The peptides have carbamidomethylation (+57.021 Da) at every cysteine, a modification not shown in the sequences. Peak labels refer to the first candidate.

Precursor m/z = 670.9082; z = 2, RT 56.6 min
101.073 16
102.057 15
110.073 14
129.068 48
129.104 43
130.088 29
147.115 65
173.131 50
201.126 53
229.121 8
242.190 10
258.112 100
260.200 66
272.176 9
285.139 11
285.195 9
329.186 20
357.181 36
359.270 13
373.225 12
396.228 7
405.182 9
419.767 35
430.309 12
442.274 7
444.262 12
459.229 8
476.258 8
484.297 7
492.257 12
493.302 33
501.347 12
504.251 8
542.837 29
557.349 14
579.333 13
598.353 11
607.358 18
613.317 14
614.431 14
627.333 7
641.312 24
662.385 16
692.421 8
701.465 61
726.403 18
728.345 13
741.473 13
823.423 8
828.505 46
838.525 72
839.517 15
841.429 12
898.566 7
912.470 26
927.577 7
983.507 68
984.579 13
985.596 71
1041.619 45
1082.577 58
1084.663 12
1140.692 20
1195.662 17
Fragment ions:
* 272.176 = y2
* 373.225 = y3
* 444.262 = y4
* 557.349 = y5
* 741.473 = y7
* 828.505 = y8
* 927.577 = y9
* 1041.619 = y11
* 1140.692 = y12
* 201.126 = b2
* 396.228 = b5-H2O
* 173.131 = a2
Candidates, best first:
1. SIVGGVSALLATPR: 99%
PTMs: none | Molecular formula: C59H105N17O18 | Matched intensity: 18% | Bonds covered: 9 of 13 | From protein: Gas vesicle protein (CKN69_08450, A0A7Z8G518) | Protein's organism: Carnobacterium divergens | Measured neutral mass: 1339.802 Da | Residues the ladder does not order: S1-I2, A8-L9, P13-R14

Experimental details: Experimental condition: material: bacterial cells; medium: meat simulation medium; time: exponential growth phase. For digestion, trypsin was used. The mass spectrometer used was Q Exactive HF-X, with HCD as the fragmentation method.